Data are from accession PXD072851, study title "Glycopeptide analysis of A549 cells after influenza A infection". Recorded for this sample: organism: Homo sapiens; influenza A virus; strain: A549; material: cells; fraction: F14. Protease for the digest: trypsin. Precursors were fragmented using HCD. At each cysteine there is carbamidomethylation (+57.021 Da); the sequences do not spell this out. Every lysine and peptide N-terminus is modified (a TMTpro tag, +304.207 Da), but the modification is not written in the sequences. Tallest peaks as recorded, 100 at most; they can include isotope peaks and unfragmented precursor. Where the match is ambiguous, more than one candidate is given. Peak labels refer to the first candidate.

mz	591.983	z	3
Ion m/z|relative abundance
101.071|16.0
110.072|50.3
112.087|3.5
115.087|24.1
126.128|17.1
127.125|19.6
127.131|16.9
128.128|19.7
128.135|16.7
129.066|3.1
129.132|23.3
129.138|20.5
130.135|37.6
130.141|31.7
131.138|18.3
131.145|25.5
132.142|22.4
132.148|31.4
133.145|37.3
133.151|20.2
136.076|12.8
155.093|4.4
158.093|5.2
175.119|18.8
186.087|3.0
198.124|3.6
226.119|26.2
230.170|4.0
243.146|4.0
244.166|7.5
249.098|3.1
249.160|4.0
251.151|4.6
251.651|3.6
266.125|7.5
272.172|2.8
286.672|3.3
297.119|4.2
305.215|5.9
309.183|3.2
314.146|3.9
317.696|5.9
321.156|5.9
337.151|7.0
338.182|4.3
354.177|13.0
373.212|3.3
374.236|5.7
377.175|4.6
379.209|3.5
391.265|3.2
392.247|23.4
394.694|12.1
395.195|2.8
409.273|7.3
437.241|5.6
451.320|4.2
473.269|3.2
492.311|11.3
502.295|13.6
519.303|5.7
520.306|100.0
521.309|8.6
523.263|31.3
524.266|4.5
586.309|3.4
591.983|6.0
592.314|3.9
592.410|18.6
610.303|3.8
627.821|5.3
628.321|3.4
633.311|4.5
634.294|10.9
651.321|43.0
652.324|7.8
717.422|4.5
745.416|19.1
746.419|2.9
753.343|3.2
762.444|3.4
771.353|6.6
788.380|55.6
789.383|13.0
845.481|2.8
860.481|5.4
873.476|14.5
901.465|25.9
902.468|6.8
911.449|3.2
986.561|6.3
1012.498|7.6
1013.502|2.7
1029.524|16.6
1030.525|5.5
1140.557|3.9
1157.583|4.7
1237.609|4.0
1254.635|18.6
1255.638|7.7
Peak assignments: 101.071 is immonium Q, 110.072 is immonium H, 112.087 is immonium R-NH3, 126.128 is reporter ion, 127.125 is reporter ion, 127.131 is reporter ion, 128.128 is reporter ion, 128.135 is reporter ion, 129.132 is reporter ion, 129.138 is reporter ion, 130.135 is reporter ion, 130.141 is reporter ion, 131.138 is reporter ion, 131.145 is reporter ion, 132.142 is reporter ion, 132.148 is reporter ion, 133.145 is reporter ion, 133.151 is reporter ion, 136.076 is immonium Y, 158.093 is y1-NH3, 175.119 is y1, 186.087 is internal-QG, 198.124 is internal-QP-CO, 226.119 is internal-QP, 251.151 is internal-LH, 266.125 is internal-HQ, 305.215 is cleaved tag, 314.146 is internal-QGQ, 321.156 is y2-NH3, 338.182 is y2, 354.177 is internal-QPQ, 379.209 is internal-QLH, 392.247 is b1, 394.694 is y6^2, 395.195 is y6^2 iso1, 492.311 is a2, 502.295 is b2-H2O, 520.306 is b2, 521.309 is b2 iso1, 523.263 is y4, 524.266 is y4 iso1, 586.309 is p-NH3^3, 591.983 is p^3, 592.314 is p^3 iso1, 627.821 is y10^2, 628.321 is y10^2 iso1, 634.294 is y5-NH3, 651.321 is y5, 652.324 is y5 iso1, 717.422 is a4, 745.416 is b4, 746.419 is b4 iso1, 771.353 is y6-NH3, 788.380 is y6, 789.383 is y6 iso1, 845.481 is a5, 873.476 is b5, 901.465 is y7, 902.468 is y7 iso1, 986.561 is b6, 1012.498 is y8-NH3, 1013.502 is y8-NH3 iso1, 1029.524 is y8, 1030.525 is y8 iso1, 1140.557 is y9-NH3, 1157.583 is y9, 1237.609 is y10-NH3, 1254.635 is y10, 1255.638 is y10 iso1
Peptide: SQPQQLHQGQYR, very strong
Modified residues: only the fixed ones
Calculated monoisotopic mass: 1772.9243 Da
Matched intensity: 86%
Bonds covered: 10 of 11
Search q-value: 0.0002
Protein: Tudor domain-containing protein 3 (TDRD3, Q9H7E2)
Protein positions: 291-302
Taxon: Homo sapiens
Neutral mass: 1772.927 Da
Order not shown by the fragments: G9-Q10